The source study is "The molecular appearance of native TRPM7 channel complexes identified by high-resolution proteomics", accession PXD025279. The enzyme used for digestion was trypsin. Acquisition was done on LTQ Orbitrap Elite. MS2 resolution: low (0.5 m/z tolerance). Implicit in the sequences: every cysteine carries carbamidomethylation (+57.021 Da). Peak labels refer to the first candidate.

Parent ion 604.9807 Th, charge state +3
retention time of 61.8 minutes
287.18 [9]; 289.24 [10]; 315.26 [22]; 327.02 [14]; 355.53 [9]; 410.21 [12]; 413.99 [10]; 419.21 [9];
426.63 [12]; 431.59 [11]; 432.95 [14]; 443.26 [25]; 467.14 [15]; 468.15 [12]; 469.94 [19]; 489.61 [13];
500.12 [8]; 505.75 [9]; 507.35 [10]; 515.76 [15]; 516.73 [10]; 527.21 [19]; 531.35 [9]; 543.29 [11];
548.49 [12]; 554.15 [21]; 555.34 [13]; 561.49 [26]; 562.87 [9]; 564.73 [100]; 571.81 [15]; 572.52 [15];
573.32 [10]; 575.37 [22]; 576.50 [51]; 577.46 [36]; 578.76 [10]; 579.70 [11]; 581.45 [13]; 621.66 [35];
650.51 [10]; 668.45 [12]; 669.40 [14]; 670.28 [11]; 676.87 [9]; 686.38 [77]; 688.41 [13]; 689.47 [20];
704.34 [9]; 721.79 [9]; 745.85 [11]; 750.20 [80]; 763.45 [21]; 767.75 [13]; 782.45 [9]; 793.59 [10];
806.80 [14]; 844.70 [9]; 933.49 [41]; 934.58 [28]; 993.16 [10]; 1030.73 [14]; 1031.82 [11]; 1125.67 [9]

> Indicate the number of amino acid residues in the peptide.
18 residues.

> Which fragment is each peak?
y5 = 576.50; y6 +L = 689.47; y8 +PF = 933.49; y9 +P = 1030.73; y9++ = 515.76; y10++ +P = 564.73; y12++ +GG = 621.66; y14++ +AE = 721.79; y15++ +G = 750.20; y16++ +I = 806.80; b5 = 443.26; b6 +E = 572.52; b8 +GG = 686.38; b11++ +PPP = 489.61; b12++ +F = 562.87; y8 iso1 = 934.58; y9 iso1 = 1031.82

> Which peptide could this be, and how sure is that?
SNIGAEGGPPPFLPFGQK [99%]

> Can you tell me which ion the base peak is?
That peak, m/z 564.73, is y10++: the last 10 residues (PPPFLPFGQK), charge 2+.

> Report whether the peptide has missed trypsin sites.
None present.